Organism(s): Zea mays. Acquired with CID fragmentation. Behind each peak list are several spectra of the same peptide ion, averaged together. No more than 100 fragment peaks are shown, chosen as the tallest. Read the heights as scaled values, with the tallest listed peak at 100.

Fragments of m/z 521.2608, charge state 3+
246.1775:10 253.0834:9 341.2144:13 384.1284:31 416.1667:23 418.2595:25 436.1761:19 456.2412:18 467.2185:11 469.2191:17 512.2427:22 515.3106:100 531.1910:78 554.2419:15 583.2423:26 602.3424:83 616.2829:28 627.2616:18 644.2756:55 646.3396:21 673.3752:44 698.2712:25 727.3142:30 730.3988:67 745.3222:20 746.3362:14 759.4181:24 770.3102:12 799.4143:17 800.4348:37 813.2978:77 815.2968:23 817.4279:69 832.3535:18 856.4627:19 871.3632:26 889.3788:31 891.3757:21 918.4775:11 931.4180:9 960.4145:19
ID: FMHDITSGASPTAVK 0.99
PTMs: none | Intensity explained: 66% | Bond coverage: 10 of 14
Fragment annotation: 246.1775 -> y2; 384.1284 -> int(MHD); 416.1667 -> b3; 418.2595 -> y4; 467.2185 -> int(HDIT); 515.3106 -> y5; 531.1910 -> b4; 602.3424 -> y6; 616.2829 -> a5; 644.2756 -> b5; 673.3752 -> y7; 727.3142 -> b6-H2O; 730.3988 -> y8; 745.3222 -> b6; 746.3362 -> b6 13C; 799.4143 -> y9-H2O; 817.4279 -> y9; 832.3535 -> b7; 871.3632 -> b8-H2O; 889.3788 -> b8; 918.4775 -> y10; 960.4145 -> b9